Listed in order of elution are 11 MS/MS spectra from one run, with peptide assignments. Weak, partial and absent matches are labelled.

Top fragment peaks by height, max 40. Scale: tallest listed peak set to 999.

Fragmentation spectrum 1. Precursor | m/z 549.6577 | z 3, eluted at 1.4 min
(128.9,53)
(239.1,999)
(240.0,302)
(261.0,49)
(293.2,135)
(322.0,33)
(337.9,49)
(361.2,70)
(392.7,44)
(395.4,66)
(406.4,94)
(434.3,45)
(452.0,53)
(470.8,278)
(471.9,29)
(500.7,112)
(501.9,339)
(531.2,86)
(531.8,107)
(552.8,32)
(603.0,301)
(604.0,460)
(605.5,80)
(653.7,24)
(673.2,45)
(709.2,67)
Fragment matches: none made
Best hit: unknown

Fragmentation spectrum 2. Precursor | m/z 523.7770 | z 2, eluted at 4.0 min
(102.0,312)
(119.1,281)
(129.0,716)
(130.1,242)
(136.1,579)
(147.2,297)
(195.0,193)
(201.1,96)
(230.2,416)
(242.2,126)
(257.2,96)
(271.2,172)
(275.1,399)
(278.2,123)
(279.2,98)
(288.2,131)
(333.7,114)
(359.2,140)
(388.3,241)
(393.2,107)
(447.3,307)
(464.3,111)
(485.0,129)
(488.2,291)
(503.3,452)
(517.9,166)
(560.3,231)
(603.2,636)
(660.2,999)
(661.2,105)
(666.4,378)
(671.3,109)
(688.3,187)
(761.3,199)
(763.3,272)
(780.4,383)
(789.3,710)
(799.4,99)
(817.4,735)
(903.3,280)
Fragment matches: 129.0 y1-18, 147.2 y1, 230.2 b2, 359.2 b3, 447.3 y4, 464.3 y8-18(2+), 560.3 y5, 688.3 y6, 817.4 y7
Best hit: TQEQISNVK
Estimated probability: 95%

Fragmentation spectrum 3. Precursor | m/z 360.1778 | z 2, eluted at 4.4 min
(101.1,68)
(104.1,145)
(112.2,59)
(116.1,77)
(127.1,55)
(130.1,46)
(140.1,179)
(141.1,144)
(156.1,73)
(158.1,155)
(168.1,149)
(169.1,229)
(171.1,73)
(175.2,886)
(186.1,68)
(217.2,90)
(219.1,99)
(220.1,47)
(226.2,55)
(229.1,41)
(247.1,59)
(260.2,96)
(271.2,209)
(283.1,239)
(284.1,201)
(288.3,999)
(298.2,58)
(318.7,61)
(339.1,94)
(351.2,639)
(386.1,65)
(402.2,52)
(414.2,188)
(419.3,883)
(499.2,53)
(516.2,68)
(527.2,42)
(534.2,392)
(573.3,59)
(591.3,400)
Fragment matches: none made
Best hit: unknown

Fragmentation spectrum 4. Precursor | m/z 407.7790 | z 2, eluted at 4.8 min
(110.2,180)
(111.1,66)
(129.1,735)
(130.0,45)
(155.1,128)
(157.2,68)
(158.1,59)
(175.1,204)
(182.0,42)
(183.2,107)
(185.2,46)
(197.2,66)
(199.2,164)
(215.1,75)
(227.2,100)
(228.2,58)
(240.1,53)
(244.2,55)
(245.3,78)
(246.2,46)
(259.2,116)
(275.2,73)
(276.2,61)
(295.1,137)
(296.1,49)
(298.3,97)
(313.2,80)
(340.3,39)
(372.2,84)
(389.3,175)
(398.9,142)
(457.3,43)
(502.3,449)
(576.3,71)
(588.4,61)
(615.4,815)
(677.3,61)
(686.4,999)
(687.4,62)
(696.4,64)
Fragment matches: 157.2 y1-18, 175.1 y1, 182.0 b2-18, 183.2 b2-17, 259.2 y2-17, 295.1 b3-18, 313.2 b3, 372.2 y3-17, 389.3 y3, 398.9 precursor-18(2+), 502.3 y4, 615.4 y5, 686.4 y6, 687.4 y6 M+1
Best hit: KAIILTR
Estimated probability: 99%

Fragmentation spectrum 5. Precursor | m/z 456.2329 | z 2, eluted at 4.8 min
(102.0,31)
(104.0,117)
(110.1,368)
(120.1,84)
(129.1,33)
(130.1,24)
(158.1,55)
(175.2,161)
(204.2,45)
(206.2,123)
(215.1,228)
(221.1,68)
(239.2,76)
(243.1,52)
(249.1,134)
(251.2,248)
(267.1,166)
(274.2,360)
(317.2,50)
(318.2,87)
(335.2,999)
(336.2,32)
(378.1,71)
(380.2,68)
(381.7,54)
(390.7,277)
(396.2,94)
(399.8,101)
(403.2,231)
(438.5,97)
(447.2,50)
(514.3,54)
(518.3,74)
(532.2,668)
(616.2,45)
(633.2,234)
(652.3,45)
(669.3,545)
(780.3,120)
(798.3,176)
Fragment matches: 110.1 Imm-H, 158.1 y1-17, 175.2 y1, 251.2 b2, 267.1 y4(2+), 274.2 y2, 380.2 b3, 390.7 y6-18(2+), 399.8 y6(2+), 403.2 y3, 447.2 precursor-18(2+), 514.3 y4-18, 532.2 y4, 780.3 y6-18, 798.3 y6
Best hit: IHEEEVR
Estimated probability: 85%
Alternatives: LHEEIDR (5%)

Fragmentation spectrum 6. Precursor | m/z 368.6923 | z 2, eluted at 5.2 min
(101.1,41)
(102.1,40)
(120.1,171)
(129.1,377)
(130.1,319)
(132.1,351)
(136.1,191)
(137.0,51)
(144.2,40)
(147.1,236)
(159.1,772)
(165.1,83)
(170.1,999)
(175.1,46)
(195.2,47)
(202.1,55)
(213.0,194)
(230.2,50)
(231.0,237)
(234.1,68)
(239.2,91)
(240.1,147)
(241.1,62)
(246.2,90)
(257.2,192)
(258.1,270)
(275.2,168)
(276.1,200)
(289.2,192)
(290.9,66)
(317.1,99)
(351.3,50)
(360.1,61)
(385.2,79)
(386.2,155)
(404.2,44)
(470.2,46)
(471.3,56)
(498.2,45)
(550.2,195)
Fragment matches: none made
Best hit: unknown

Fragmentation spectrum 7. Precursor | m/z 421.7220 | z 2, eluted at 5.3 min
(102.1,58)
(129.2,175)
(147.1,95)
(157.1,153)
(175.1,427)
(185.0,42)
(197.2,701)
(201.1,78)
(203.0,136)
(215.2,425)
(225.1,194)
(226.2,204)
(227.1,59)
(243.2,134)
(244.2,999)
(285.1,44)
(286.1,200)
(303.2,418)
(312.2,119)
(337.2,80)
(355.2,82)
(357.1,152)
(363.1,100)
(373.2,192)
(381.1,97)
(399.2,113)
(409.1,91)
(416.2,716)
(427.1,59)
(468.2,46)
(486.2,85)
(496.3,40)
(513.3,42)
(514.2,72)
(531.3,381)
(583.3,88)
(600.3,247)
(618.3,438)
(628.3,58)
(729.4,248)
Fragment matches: none made
Best hit: unknown

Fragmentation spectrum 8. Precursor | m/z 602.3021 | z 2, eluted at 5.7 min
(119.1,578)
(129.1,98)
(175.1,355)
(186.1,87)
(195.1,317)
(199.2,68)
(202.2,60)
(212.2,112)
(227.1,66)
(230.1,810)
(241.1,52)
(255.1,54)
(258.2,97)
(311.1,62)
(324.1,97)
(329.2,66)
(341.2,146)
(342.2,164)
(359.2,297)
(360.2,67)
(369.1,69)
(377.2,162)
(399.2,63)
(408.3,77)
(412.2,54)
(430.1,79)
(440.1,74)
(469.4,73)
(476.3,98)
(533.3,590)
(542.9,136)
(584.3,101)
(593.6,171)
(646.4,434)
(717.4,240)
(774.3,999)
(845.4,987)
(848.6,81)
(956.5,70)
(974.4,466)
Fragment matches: 175.1 y1, 202.2 a2, 212.2 b2-18, 230.1 b2, 324.1 y6(2+), 341.2 b3-18, 342.2 b3-17, 359.2 b3, 377.2 y3, 412.2 b4-18, 430.1 b4, 476.3 y4, 533.3 y5, 542.9 y11-18(2+), 593.6 precursor-18(2+), 646.4 y6, 717.4 y7, 774.3 y8, 845.4 y9, 956.5 y10-18, 974.4 y10
Best hit: TQEAGALGVSDR
Estimated probability: 99%

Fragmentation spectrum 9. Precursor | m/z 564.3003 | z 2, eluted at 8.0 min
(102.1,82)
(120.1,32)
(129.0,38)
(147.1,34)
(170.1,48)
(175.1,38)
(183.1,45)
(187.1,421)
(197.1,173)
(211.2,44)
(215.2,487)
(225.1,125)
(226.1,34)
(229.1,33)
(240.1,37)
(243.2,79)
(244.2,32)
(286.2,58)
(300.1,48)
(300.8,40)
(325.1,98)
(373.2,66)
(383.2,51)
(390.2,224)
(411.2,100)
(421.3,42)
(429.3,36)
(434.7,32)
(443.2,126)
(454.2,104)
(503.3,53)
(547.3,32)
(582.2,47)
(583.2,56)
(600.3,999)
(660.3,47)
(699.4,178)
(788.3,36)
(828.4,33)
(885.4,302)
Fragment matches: 102.1 a1, 129.0 y1-18, 147.1 y1, 215.2 a2, 225.1 b2-18, 243.2 b2, 300.1 b3, 300.8 y5(2+), 373.2 y3-17, 390.2 y3, 411.2 b4-18, 429.3 b4, 443.2 y8(2+), 503.3 y4, 582.2 y5-18, 583.2 y5-17, 600.3 y5, 699.4 y6, 828.4 y7, 885.4 y8
Best hit: ELGEVPINEK
Estimated probability: 98%

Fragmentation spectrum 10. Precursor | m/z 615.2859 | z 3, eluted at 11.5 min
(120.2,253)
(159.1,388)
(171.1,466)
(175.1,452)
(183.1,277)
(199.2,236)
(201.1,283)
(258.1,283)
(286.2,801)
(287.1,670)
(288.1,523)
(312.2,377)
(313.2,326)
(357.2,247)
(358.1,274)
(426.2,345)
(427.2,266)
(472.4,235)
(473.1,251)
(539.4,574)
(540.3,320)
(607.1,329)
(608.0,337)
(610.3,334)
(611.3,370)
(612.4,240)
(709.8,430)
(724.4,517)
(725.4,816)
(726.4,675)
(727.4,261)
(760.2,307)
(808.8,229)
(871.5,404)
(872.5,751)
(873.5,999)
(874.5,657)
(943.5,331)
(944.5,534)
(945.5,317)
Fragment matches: 159.1 Imm-W, 175.1 y1, 610.3 y6, 724.4 y8
Best hit: WTQM[+15.9949]LAGAEDGGPGPSPR isolated at M+1
Estimated probability: 15%
Alternatives: LDPTWQEMLNHATC[+57.0215]K (10%)

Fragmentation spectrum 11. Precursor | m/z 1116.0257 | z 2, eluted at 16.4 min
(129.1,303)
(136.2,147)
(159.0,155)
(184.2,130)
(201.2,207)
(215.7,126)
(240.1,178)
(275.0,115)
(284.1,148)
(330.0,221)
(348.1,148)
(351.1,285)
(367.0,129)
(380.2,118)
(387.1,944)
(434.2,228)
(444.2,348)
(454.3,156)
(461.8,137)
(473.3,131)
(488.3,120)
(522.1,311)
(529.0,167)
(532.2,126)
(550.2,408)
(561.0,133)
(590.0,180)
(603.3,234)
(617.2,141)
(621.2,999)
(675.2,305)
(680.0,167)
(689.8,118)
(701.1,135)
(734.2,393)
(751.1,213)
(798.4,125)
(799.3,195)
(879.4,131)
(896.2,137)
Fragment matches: none made
Best hit: no confident match

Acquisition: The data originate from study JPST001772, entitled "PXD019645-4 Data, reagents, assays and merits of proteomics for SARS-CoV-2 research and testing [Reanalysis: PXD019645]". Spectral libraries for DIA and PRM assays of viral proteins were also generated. Digestion: trypsin. Instrument of acquisition: Orbitrap Fusion Lumos. Low-resolution MS/MS; allow 0.5 m/z on fragment masses.